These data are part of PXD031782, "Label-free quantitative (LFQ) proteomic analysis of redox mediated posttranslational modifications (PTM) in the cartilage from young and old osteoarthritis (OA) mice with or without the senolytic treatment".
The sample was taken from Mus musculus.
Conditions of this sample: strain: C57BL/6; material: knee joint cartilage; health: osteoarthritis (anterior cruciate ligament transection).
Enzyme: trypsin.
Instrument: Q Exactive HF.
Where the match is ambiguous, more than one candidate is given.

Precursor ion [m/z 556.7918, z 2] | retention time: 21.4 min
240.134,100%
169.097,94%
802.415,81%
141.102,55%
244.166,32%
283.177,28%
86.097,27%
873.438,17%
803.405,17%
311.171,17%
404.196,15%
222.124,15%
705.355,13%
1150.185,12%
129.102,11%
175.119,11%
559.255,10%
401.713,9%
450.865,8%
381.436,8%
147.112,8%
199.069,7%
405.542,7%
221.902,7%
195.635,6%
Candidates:
#1 APAAPSITC(+57.02)PK (almost certain, 99%)
Modifications: carbamidomethylation on C9; Chemical formula: C48H81N13O15S; Theoretical neutral mass: 1111.5696 Da; Backbone bonds with an ion: 7 of 10; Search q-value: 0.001; Source protein: Procollagen C-endopeptidase enhancer 1 (Pcolce, Q61398); Location: 333-343; Specificity: one end was not made by the enzyme; Order taken from the database: A1-P2, S6-T8
Ion assignments: b3 (240.134), b2 (169.097), y7 (802.415), a2 (141.102), y2 (244.166), a4 (283.177), immonium L/I (86.097), b4 (311.171), y3 (404.196), b3-H2O (222.124), y6 (705.355), y1-H2O (129.102), int. PSITC(+57.02) (559.255), y7²⁺ (401.713), y1 (147.112)